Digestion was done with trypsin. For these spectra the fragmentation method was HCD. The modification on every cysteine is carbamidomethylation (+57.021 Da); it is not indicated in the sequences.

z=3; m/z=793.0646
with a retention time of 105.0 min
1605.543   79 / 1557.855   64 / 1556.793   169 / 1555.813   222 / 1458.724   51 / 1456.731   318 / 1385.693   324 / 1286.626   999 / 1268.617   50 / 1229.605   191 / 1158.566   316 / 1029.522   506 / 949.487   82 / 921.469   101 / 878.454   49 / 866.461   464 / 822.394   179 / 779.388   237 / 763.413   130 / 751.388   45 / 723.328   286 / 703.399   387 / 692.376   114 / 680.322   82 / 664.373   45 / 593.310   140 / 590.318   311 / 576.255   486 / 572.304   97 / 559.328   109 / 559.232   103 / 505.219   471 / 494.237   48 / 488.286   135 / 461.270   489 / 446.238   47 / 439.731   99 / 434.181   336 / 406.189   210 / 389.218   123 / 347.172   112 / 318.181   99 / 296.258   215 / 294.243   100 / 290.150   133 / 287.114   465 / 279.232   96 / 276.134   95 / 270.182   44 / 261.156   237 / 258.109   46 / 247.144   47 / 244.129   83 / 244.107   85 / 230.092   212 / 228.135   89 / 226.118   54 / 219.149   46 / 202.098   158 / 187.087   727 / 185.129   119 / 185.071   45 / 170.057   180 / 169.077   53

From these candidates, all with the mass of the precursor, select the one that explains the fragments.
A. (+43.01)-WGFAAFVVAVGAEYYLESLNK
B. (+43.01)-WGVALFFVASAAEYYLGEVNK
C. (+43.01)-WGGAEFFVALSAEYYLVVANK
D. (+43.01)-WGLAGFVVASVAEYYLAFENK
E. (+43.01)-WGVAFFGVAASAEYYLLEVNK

Answer: A ((+43.01)-WGFAAFVVAVGAEYYLESLNK). Ion types: b and y; matched: 20 for A, 3 for B, 3 for C, 3 for D and 3 for E.

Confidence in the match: very high
Marked peaks: 261.156 -> y2, 461.270 -> y4, 590.318 -> y5, 703.399 -> y6, 866.461 -> y7, 1029.522 -> y8, 1158.566 -> y9, 1229.605 -> y10, 1286.626 -> y11, 1385.693 -> y12, 1456.731 -> y13, 1555.813 -> y14, 230.092 -> b1, 287.114 -> b2, 434.181 -> b3, 505.219 -> b4, 576.255 -> b5, 723.328 -> b6, 822.394 -> b7, 921.469 -> b8, 244.129 -> y2-NH3, 572.304 -> y5-H2O, 1268.617 -> y11-H2O, 202.098 -> a1, 406.189 -> a3, 219.149 -> int(FV-CO), 228.135 -> int(LN), 247.144 -> int(FV), 258.109 -> int(GAE), 270.182 -> int(VVA), 276.134 -> int(GFA), 290.150 -> int(FAA), 318.181 -> int(AFV), 347.172 -> int(GFAA), 389.218 -> int(AAFV)